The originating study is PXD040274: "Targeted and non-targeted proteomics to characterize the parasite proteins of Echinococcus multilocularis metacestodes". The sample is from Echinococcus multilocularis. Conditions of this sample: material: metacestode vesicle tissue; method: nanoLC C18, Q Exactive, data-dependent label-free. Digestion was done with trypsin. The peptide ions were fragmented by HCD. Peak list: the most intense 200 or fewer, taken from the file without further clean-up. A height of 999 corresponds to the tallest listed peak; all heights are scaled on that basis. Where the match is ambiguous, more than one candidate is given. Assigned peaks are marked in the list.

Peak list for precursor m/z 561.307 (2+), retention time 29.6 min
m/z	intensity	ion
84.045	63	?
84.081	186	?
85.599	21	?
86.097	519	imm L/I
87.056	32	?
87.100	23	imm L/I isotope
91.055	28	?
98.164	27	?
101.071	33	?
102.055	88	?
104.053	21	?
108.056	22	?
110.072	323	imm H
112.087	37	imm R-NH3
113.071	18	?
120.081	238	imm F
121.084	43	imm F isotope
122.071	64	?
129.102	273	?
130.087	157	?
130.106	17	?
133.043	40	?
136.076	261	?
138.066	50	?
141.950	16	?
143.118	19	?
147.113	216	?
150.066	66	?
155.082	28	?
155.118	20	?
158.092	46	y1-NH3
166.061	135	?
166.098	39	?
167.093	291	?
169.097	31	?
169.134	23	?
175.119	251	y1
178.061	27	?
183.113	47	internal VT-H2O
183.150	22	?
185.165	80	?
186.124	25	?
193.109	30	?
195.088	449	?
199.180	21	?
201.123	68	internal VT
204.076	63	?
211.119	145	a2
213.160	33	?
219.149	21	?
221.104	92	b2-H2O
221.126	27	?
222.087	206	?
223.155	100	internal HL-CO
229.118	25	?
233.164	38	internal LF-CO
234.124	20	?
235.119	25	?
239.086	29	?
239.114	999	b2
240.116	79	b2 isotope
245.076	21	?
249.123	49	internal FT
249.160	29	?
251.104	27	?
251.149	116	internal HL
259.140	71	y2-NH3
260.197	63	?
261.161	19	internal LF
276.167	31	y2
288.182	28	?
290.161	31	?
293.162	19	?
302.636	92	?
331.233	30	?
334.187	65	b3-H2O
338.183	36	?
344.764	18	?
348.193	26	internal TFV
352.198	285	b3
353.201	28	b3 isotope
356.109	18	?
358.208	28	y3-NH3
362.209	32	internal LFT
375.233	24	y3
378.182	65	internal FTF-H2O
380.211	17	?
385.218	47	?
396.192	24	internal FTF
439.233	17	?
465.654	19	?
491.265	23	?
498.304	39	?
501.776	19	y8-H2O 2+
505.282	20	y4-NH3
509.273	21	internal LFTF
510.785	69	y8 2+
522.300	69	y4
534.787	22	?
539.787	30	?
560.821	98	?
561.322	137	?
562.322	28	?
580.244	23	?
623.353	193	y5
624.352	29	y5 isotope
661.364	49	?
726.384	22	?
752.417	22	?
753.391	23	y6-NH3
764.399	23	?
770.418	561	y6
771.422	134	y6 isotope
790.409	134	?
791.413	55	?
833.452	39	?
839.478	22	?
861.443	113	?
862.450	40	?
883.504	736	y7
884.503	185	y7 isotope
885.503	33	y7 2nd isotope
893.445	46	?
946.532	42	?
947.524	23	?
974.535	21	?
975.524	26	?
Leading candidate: THLFTFVTR
Match confidence: 0.99
Elemental formula: C53H80N14O13 | Calculated mass: 1120.6029 Da | Matched intensity: 55% | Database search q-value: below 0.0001 | Protein match: Calnexin (EmuJ_000875100, A0A068YFY2) | Position in protein: 225-233 | Protein's organism: Echinococcus multilocularis | Measured neutral mass: 1120.599 Da | Residues whose order the peaks leave open: none